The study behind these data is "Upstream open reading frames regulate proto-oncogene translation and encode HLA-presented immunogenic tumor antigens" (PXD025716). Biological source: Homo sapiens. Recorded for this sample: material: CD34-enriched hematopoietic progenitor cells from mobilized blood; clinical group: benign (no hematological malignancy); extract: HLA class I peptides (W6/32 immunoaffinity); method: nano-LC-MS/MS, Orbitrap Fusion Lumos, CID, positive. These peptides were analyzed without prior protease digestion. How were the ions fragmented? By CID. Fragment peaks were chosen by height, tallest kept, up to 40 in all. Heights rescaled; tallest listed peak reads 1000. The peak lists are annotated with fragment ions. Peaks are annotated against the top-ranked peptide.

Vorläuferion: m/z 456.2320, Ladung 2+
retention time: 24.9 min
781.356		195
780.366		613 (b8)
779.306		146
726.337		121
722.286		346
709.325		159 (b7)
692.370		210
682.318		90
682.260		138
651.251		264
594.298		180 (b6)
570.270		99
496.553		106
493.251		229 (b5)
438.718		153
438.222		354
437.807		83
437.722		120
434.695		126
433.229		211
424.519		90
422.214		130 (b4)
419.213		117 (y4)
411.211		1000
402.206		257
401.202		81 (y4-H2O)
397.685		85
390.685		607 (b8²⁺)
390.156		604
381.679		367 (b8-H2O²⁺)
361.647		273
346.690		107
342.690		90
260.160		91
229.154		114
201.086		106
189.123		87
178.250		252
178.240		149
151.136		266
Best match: GHQVATDAL
How sure: 0.99
Formula: C38H62N12O14; Error: -1.5 ppm; Intensity explained: 28%; Backbone bonds with an ion: 5 of 8; Measured neutral mass: 910.449 Da; Stretches of unproven order: G1-V4
Probable co-eluting peptide: HHMGGMAGL [z=2] - y2 189.123; y3 260.160; b6 651.251; b7 722.286; b8 779.306